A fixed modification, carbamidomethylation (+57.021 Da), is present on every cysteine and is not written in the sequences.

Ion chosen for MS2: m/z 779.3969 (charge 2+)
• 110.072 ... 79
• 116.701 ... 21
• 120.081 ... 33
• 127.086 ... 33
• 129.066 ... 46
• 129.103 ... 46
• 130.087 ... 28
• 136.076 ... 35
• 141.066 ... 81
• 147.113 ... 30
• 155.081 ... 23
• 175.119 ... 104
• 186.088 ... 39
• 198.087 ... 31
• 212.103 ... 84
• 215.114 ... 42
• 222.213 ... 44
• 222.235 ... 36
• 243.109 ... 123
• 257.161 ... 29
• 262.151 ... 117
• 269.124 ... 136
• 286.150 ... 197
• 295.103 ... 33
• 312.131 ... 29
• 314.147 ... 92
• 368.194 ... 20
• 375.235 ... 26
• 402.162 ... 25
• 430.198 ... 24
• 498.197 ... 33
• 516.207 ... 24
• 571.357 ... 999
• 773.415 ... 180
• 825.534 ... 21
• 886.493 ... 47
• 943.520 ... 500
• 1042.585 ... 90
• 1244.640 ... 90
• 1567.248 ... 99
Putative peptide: GGAGASDVGLSDPVISR, 99%
Formula: C64H108N20O25
Monoisotopic mass: 1556.7794 Da
Mass error: -0.1 ppm
Matched intensity: 73%
Bonds covered: 11 of 16
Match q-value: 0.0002
From protein: Major facilitator superfamily (MFS) profile domain-containing protein (SMACR_09292, A0A8S9A3P3)
Residues: 2-18
Organism: Sordaria macrospora
Neutral mass: 1556.779 Da
Stretches of unproven order: G1-A3, S6-D7, S11-D12, P13-V14
Interpreted peaks: {"129.066": "internal GA", "175.119": "y1", "186.088": "b3", "215.114": "a4", "243.109": "b4", "262.151": "y2", "286.150": "a5", "314.147": "b5", "375.235": "y3", "498.197": "b7-H2O", "516.207": "b7", "571.357": "y5", "773.415": "y7", "886.493": "y8", "943.520": "y9", "1042.585": "y10", "1244.640": "y12"}

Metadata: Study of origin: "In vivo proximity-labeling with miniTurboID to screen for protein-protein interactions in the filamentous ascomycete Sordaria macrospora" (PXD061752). Taxon: Sordaria macrospora. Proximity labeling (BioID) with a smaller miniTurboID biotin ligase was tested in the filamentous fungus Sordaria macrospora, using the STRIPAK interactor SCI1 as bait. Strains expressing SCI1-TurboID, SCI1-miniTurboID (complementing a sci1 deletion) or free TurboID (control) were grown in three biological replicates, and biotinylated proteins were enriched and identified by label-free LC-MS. Sample details: material: mycelium, biotin affinity-enriched proteins; medium: Biomalt maize medium. Digest: trypsin. Instrument of acquisition: Q Exactive HF. Charge deconvolution was applied to those fragments whose charge was readable.